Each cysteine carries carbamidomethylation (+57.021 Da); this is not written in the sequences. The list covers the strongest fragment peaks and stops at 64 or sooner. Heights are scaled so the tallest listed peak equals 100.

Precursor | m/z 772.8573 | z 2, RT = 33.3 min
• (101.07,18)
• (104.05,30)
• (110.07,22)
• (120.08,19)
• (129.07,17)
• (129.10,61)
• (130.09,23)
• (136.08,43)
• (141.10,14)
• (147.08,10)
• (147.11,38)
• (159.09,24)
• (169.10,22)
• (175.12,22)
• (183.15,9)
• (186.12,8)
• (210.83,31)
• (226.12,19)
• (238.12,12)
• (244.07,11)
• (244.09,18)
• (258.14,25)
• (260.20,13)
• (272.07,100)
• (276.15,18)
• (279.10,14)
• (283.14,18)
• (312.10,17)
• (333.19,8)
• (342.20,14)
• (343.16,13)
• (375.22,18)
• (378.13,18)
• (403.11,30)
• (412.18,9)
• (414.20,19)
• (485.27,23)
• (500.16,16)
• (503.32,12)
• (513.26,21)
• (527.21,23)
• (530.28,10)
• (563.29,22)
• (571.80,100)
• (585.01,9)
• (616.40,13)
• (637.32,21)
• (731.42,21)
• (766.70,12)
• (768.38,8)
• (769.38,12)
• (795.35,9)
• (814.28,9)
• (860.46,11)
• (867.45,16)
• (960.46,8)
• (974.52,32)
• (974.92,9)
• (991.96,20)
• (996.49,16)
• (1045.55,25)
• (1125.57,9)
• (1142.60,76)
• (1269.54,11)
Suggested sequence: (-17.03)-QCMPANEDIKVEK (0.99)
Formula: C64H105N17O23S2 | Calculated monoisotopic mass: 1543.7011 Da | Mass error: -0.7 ppm | Matched intensity: 61% | Protein: Uncharacterized protein LOC116295612 (LOC116295612, A0A6P8I3E8) | Residues: 81-93 | Precursor neutral mass: 1543.700 Da | Order taken from the database: Q1-C2
Peak assignments: 147.11 -> y1, 276.15 -> y2, 375.22 -> y3, 503.32 -> y4, 616.40 -> y5, 731.42 -> y6, 860.46 -> y7, 974.52 -> y8, 1045.55 -> y9, 1142.60 -> y10, 571.80 -> y10++, 637.32 -> y11++, 272.07 -> b2, 403.11 -> b3, 500.16 -> b4, 814.28 -> b7, 129.10 -> y1-H2O, 130.09 -> y1-NH3, 258.14 -> y2-H2O, 1125.57 -> y10-NH3, 563.29 -> y10-NH3++, 244.07 -> a2, 141.10 -> internal PA-CO, 169.10 -> internal PA, 244.09 -> internal NE, 283.14 -> internal PAN, 412.18 -> internal PANE, 527.21 -> internal PANED, 101.07 -> immonium Q, 104.05 -> immonium M

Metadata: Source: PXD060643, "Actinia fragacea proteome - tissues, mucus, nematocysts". The origin of the sample is Actinia fragacea. Sample details: extract: SDT buffer protein extract, trypsin digest. Protease for the digest: trypsin. Instrument = Q Exactive HF.